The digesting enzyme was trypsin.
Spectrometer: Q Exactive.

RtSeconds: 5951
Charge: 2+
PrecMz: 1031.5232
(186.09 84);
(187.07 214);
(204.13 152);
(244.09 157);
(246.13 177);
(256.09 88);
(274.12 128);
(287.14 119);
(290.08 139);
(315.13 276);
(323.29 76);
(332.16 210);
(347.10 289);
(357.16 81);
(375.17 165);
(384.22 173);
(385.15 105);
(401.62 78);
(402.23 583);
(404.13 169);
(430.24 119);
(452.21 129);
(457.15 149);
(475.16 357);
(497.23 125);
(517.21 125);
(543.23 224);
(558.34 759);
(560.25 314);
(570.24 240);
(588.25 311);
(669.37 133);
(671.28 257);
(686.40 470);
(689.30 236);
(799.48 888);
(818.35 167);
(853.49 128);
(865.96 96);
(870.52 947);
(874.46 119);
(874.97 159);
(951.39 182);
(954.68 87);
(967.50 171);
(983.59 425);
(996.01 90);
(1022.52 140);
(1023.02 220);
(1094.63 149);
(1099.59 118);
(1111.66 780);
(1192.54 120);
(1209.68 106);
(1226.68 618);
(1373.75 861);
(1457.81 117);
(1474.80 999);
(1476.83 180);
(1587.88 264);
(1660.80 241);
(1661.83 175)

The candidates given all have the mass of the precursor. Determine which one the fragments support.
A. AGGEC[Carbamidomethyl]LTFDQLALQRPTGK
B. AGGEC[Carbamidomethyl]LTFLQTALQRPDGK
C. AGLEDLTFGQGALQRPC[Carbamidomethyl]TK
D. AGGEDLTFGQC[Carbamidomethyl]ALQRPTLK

Pick A, AGGEC[Carbamidomethyl]LTFDQLALQRPTGK. Counting the matched b and y ions gives 23 for A, 13 for B, 2 for C and 5 for D.

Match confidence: 99%
Peaks accounted for: b3 186.09, internal-GE 187.07, y2 204.13, internal-DQ 244.09, internal-C[Carbamidomethyl]L-CO 246.13, internal-C[Carbamidomethyl]L 274.12, a4 287.14, internal-EC[Carbamidomethyl] 290.08, b4 315.13, internal-GEC[Carbamidomethyl] 347.10, internal-C[Carbamidomethyl]LT-H2O 357.16, internal-C[Carbamidomethyl]LT 375.17, y4-H2O 384.22, y4 402.23, internal-GGEC[Carbamidomethyl] 404.13, b5-H2O 457.15, b5 475.16, y5 558.34, a6 560.25, b6-H2O 570.24, b6 588.25, y6-NH3 669.37, b7-H2O 671.28, y6 686.40, b7 689.30, y7 799.48, b8-H2O 818.35, y8-NH3 853.49, y15-NH3^2 865.96, y8 870.52, y15^2 874.46, y15^2 13C 874.97, b9 951.39, y17^2 967.50, y9 983.59, y18^2 996.01, precursor-H2O^2 1022.52, precursor-NH3^2 1023.02, y10-NH3 1094.63, y10 1111.66, b11 1192.54, y11-NH3 1209.68, y11 1226.68, y12 1373.75, y13 1474.80, y14 1587.88, b15 1660.80